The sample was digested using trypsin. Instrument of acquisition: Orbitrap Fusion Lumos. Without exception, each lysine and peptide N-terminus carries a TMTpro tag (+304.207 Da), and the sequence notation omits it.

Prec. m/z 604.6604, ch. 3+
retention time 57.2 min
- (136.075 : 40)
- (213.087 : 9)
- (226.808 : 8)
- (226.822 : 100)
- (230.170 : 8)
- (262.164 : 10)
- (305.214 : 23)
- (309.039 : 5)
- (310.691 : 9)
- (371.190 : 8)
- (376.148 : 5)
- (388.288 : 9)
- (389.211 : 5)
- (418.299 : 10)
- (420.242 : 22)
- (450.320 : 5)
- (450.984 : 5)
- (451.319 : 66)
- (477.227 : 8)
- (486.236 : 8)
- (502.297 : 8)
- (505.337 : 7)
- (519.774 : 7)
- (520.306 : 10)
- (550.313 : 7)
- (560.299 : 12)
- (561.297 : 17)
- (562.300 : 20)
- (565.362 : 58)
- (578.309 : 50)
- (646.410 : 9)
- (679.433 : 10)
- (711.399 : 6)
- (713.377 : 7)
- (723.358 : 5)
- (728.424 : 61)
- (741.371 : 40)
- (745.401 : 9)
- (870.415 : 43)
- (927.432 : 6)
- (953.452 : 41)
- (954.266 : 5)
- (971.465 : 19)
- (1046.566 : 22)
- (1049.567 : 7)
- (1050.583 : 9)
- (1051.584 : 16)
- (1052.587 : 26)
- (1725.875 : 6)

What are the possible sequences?
DGTYETIYNK (near certain, 99%)

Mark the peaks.
451.319: y1 +K | 565.362: y2 +N | 728.424: y3 +Y | 420.242: b1 +D | 578.309: b3 +GT | 741.371: b4 +Y | 870.415: b5 +E | 971.465: b6 +T | 711.399: y3-17 | 560.299: b3-18 | 723.358: b4-18 | 953.452: b6-18 | 550.313: a3 | 713.377: a4 | 136.075: imm. Y | 305.214: whole tag

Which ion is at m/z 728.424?
Peak at m/z 728.424, assigned y3: the last 3 residues (YNK), charge 1+.

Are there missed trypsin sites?
No.

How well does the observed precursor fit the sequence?
The calculated m/z equals 604.6606; accordingly, the error equals -0.3 ppm.

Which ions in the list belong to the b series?
b1, b3, b4, b5 and b6.